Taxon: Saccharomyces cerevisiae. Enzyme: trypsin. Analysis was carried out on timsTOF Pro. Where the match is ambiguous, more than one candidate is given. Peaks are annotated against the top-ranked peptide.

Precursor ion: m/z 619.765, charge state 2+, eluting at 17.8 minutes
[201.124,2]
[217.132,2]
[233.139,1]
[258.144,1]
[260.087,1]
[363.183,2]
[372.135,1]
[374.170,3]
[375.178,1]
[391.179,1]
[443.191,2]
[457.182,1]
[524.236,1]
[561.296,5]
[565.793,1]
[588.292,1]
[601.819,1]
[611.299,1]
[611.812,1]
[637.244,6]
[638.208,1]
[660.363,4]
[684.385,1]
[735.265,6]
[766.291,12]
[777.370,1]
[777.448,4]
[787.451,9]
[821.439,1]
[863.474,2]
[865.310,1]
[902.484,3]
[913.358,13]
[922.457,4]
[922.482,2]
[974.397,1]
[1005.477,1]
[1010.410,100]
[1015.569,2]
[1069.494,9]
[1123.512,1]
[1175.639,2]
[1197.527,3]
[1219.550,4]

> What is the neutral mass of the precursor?
From (m/z − 1.00728) × 2 we get 1237.515 Da.

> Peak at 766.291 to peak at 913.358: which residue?
Measured gap 147.067 versus residue mass 147.068: a match to phenylalanine (F).

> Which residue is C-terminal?
Lysine, written K.

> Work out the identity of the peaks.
[(391.179, "y3"), (637.244, "y5"), (766.291, "y6"), (913.358, "y7"), (457.182, "y7^2"), (1010.410, "y8"), (258.144, "y2-18"), (201.124, "a2"), (374.170, "PFE internal"), (735.265, "PFEMDD internal")]

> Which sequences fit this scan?
#1 DLPFEMDDEK [almost certain]

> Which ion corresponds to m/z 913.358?
It is y7 at m/z 913.358: the last 7 residues (FEMDDEK), charge 1+.